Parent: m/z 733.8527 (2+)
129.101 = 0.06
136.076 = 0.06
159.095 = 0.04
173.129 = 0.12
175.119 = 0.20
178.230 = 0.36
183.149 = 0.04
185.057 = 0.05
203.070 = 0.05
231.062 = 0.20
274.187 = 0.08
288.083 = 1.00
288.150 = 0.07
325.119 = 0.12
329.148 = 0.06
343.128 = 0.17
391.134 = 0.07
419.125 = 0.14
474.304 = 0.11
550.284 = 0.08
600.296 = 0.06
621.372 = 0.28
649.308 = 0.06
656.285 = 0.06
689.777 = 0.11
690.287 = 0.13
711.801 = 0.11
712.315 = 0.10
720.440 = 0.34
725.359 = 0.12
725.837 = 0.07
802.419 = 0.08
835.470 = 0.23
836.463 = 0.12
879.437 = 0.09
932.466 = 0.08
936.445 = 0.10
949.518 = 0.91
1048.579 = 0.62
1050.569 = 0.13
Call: DDGMVNDVFTVVR [0.99]
PTMs: none
Elemental formula: C62H99N17O22S
Calculated monoisotopic mass: 1465.6871 Da
From protein: Uncharacterized protein (I4F81_003829, A0ACC3BU13)
Location: 124-136
Observed mass: 1465.691 Da
What each peak is: [(175.119, "y1+"), (231.062, "b2+"), (274.187, "y2+"), (288.083, "b3+"), (329.148, "int(VND)"), (419.125, "b4+"), (474.304, "y4+"), (621.372, "y5+"), (720.440, "y6+"), (835.470, "y7+"), (949.518, "y8+"), (1048.579, "y9+")]

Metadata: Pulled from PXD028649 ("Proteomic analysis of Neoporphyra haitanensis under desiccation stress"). Sample source (organism): Pyropia haitanensis. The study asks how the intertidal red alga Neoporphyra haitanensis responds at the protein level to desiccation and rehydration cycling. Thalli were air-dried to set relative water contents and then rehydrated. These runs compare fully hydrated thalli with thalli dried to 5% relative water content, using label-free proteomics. Recorded for this sample: material: thalli; treatment: desiccation to 5% relative water content. The proteins underwent trypsin digestion. The fragmentation method was HCD, and the measurements were made on Orbitrap Fusion Lumos.